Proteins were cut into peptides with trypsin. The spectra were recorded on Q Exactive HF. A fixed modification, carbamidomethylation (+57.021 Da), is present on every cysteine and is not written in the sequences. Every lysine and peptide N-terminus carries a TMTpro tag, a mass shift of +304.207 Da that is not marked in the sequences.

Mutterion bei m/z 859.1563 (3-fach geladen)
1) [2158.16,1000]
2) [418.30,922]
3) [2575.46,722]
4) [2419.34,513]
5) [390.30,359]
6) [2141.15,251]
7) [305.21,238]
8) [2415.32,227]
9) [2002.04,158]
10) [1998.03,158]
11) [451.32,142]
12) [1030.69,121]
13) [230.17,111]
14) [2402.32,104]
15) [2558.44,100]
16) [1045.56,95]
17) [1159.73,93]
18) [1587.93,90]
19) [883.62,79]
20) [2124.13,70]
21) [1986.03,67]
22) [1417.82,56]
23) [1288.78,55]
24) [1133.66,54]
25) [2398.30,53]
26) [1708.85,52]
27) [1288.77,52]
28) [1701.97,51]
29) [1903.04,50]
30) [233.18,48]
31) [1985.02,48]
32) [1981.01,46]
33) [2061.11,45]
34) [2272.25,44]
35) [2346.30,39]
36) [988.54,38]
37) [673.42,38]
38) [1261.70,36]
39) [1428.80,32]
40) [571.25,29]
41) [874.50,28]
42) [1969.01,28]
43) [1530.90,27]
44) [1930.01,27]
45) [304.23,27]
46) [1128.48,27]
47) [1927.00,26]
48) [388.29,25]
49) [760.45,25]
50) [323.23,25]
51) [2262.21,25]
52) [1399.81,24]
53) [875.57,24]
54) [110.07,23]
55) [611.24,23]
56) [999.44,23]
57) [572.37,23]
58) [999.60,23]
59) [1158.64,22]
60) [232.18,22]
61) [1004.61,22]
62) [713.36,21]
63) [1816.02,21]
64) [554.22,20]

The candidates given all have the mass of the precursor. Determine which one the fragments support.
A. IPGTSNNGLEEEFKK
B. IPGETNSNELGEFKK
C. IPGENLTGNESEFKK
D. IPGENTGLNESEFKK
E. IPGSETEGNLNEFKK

The answer is A.

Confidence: 99%
Fragment ions: y1 +K = 451.32 | y2 +K = 883.62 | y3 +F = 1030.69 | y4 +E = 1159.73 | y5 +E = 1288.77 | y6 +E = 1417.82 | y7 +L = 1530.90 | y8 +G = 1587.93 | y9 +N = 1701.97 | y10 +N = 1816.02 | y11 +S = 1903.04 | y13 +GT = 2061.11 | y14 +P = 2158.16 | b1 +I = 418.30 | b3 +PG = 572.37 | b4 +T = 673.42 | b5 +S = 760.45 | b6 +N = 874.50 | b7 +N = 988.54 | b8 +G = 1045.56 | b9 +L = 1158.64 | y6-H2O = 1399.81 | y14-NH3 = 2141.15 | a1 = 390.30 | precursor = 2575.46 | int PGTSNN = 571.25 | intact tag = 305.21